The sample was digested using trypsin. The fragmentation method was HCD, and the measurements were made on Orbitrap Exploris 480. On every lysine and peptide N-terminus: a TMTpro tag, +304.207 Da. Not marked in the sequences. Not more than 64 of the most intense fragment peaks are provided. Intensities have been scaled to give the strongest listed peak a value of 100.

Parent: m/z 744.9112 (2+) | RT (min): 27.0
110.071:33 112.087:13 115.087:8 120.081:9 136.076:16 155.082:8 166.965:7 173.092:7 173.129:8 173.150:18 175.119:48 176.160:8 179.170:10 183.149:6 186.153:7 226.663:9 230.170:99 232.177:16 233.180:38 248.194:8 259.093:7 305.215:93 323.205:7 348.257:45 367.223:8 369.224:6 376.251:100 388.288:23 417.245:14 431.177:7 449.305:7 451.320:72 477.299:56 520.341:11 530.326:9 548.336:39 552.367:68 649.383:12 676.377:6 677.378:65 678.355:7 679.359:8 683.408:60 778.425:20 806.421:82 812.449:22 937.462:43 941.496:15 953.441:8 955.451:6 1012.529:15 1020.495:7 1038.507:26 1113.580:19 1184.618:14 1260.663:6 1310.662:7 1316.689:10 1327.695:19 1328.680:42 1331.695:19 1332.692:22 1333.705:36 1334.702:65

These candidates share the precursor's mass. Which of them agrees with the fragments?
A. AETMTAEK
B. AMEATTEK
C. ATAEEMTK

C: ATAEEMTK. Count of matched b and y ions: 4 for A, 4 for B and 14 for C.

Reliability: very strong
Peak identities:
155.082 int. TA-H2O
173.092 int. TA
259.093 int. EE
305.215 tag ion
348.257 a1
376.251 b1
431.177 int. TAEE
449.305 a2
451.320 y1
477.299 b2
520.341 a3
530.326 b3-H2O
548.336 b3
552.367 y2
649.383 a4
677.378 b4
683.408 y3
778.425 a5
806.421 b5
812.449 y4
937.462 b6
941.496 y5
1012.529 y6
1020.495 b7-H2O
1038.507 b7
1113.580 y7